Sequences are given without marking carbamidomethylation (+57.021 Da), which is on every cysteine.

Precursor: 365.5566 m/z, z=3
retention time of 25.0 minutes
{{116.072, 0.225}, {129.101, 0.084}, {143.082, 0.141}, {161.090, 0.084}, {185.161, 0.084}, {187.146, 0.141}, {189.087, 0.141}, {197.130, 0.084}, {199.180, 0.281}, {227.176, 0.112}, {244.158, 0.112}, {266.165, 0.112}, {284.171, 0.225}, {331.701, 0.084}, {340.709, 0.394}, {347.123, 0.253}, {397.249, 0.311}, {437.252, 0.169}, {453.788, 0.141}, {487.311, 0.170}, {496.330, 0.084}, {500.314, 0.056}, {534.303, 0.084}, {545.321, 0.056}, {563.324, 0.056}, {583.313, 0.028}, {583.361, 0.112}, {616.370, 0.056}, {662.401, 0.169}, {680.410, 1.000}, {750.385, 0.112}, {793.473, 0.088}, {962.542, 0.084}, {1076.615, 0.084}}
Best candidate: STILPSVLHK
Certainty: almost certain
Error: -1.4 ppm; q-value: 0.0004; From protein: Uncharacterized protein LOC101509479 (LOC101509479, A0A1S2Z0D4); Location: 98-107; Order taken from the database: S1-T2, H9-K10
Annotation: 284.171: y2 | 397.249: y3 | 496.330: y4 | 583.361: y5 | 680.410: y6 | 340.709: y6++ | 453.788: y8++ | 189.087: b2 | 129.101: y1-H2O | 662.401: y6-H2O | 331.701: y6-H2O++ | 793.473: b8-H2O | 161.090: a2 | 199.180: IL-CO internal | 227.176: IL internal | 437.252: SVLH internal | 534.303: PSVLH internal

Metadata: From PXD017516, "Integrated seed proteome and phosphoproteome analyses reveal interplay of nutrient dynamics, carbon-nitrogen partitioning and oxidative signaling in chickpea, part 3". The sample analysed here came from Cicer arietinum. Digestion enzyme: trypsin. Measured on TripleTOF 6600.